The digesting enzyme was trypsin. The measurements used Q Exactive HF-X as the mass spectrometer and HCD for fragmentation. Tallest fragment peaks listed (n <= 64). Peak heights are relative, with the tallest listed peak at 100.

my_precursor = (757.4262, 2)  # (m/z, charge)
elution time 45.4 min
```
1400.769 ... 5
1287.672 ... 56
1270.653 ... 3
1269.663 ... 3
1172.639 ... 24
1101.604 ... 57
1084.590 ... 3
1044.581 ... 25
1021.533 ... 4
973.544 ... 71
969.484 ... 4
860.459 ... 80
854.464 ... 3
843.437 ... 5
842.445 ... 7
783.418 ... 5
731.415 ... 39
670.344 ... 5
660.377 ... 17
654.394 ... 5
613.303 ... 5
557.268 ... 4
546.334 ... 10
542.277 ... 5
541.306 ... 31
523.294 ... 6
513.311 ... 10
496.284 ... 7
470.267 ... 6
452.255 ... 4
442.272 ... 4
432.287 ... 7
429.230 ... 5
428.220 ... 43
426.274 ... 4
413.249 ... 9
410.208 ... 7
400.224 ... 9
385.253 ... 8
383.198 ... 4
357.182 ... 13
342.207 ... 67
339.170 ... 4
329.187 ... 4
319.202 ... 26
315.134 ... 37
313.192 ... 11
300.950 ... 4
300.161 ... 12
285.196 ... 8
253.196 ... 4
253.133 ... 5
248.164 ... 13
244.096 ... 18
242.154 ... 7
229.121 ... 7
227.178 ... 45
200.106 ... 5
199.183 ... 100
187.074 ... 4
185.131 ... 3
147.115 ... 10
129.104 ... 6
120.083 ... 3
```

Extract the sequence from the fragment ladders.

A precursor at m/z 757.4262 with charge 2+ means a neutral mass of 1512.838 Da.

Reading the y ions from the C-terminus, with water plus a proton (19.018) as the start:
y1 147.115: +128.097 = K
y2 248.164: +101.049 = T
y3 319.202: +71.038 = A
y4 432.287: +113.085 = L/I
y5 546.334: +114.047 = N
y6 660.377: +114.043 = N
y7 731.415: +71.038 = A
y8 860.459: +129.044 = E
y9 973.544: +113.085 = L/I
y10 1044.581: +71.037 = A
y11 1101.604: +57.023 = G
y12 1172.639: +71.035 = A
y13 1287.672: +115.033 = D
y14 1400.769: +113.097 = L/I
Subtracting the last y ion from MH+: 113.08 = L/I

From a start of one proton (1.007), the b ions read from the N-terminal end:
b2 227.178: +226.171 = a mass that would fit L/I + L/I
b3 342.207: +115.029 = D
b4 413.249: +71.042 = A
b5 470.267: +57.018 = G
b6 541.306: +71.039 = A
b7 654.394: +113.088 = L/I

The peptide in the match is ILDAGAIEANNIATK, at 1512.815 Da by calculation. Caveat: nothing in these steps tells L from I.

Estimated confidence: 0.99
Marked peaks: 147.115 is y1, 248.164 is y2, 319.202 is y3, 432.287 is y4, 546.334 is y5, 660.377 is y6, 731.415 is y7, 860.459 is y8, 973.544 is y9, 1044.581 is y10, 1101.604 is y11, 1172.639 is y12, 1287.672 is y13, 1400.769 is y14, 227.178 is b2, 342.207 is b3, 413.249 is b4, 470.267 is b5, 541.306 is b6, 654.394 is b7, 129.104 is y1-H2O, 842.445 is y8-H2O, 843.437 is y8-NH3, 1269.663 is y13-H2O, 1270.653 is y13-NH3, 452.255 is b5-H2O, 523.294 is b6-H2O, 199.183 is a2, 385.253 is a4, 442.272 is a5, 513.311 is a6, 185.131 is internal-AI, 187.074 is internal-DA, 200.106 is internal-AGA, 229.121 is internal-LD, 242.154 is internal-GAI, 244.096 is internal-DAG, 300.161 is internal-LDA, 313.192 is internal-AGAI, 315.134 is internal-EAN, 357.182 is internal-LDAG, 400.224 is internal-NIAT, 428.220 is internal-IEAN